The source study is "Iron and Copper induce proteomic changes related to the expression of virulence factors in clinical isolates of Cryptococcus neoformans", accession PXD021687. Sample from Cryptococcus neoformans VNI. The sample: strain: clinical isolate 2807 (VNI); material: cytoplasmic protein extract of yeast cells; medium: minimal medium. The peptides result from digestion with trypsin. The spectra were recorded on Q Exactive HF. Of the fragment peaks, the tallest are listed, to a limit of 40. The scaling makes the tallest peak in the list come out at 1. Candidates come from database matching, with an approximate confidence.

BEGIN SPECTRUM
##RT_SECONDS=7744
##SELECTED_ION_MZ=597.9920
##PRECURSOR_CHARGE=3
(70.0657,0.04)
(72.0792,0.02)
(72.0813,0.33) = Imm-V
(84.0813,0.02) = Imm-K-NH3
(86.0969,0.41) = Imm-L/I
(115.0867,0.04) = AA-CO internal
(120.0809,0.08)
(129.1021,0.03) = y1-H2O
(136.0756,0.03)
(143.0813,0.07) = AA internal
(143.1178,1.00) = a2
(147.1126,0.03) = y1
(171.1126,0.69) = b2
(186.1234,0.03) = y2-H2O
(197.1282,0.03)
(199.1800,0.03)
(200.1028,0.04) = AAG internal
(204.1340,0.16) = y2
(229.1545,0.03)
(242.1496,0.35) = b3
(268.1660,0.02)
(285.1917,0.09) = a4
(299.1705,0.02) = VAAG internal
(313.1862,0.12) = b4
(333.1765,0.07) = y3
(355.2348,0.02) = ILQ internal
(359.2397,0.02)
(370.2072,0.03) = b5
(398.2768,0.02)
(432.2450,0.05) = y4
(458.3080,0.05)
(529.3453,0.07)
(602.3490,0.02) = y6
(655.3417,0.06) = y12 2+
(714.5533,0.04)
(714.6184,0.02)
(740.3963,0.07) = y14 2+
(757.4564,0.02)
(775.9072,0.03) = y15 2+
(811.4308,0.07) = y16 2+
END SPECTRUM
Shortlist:
1) AVAAGILQDVHDAVVEGK 99%
Molecular formula: C78H130N22O26 | Mass error: +0.8 ppm | Explained intensity: 88% | Cleavages seen: 10 of 17 | Taxon: Cryptococcus neoformans | Measured neutral mass: 1790.954 Da